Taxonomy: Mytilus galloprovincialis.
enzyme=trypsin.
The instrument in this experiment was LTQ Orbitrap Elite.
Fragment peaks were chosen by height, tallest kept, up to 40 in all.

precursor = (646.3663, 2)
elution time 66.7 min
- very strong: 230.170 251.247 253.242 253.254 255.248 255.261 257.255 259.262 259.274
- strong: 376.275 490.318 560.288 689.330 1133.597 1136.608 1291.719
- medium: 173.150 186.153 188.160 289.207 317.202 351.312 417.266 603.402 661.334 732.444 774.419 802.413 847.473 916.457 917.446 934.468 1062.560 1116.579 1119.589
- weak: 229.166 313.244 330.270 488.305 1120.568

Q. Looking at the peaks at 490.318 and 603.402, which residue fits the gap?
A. Peak-to-peak difference 113.084; matches leucine or isoleucine (L/I), residue mass 113.084.

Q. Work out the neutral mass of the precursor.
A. The m/z less the proton mass (1.00728), all multiplied by 2, is 1290.718 Da.

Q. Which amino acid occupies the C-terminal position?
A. The residue is lysine (K).

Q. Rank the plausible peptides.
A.
#1 (tmt)-SQDELNK(tmt) - firm, 99%

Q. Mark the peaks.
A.
mz,ion
376.275,y1
490.318,y2
603.402,y3
732.444,y4
847.473,y5
317.202,b1
560.288,b3
689.330,b4
802.413,b5
916.457,b6
289.207,a1
417.266,a2
661.334,a4
774.419,a5
1291.719,p
230.170,whole tag

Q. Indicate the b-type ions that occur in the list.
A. b1, b3, b4, b5 and b6.

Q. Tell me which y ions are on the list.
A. y1, y2, y3, y4 and y5.

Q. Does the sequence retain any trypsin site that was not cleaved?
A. None.